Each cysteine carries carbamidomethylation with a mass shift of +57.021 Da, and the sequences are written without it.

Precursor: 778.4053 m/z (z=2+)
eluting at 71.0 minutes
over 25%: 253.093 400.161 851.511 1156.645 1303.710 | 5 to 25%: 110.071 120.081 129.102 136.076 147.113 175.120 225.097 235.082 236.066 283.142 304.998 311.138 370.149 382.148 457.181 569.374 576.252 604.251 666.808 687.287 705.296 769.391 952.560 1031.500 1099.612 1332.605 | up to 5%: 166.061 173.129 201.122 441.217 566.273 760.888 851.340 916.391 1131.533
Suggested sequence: DHFGFTPNAPAILR
Match confidence: almost certain, 99%
Also possible: none
Modified residues: none
Molecular formula: C72H106N20O19
Mass error: +1.1 ppm
Stretches of unproven order: D1-H2, P7-N8, P10-L13
Fragment matches:
- 253.093: b2
- 851.511: y8
- 1156.645: y11
- 1303.710: y12
- 400.161: b3
- 952.560: y9
- 175.120: y1
- 120.081: immonium F
- 457.181: b4
- 1099.612: y10
- 225.097: a2
- 235.082: b2-H2O
- 576.252: a5
- 769.391: prec-H2O++
- 705.296: b6
- 110.071: immonium H
- 604.251: b5
- 569.374: y5
- 687.287: b6-H2O
- 382.148: b3-H2O
- 916.391: b8

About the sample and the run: Cleaved with trypsin. The measurements used Q Exactive HF-X as the mass spectrometer and HCD for fragmentation.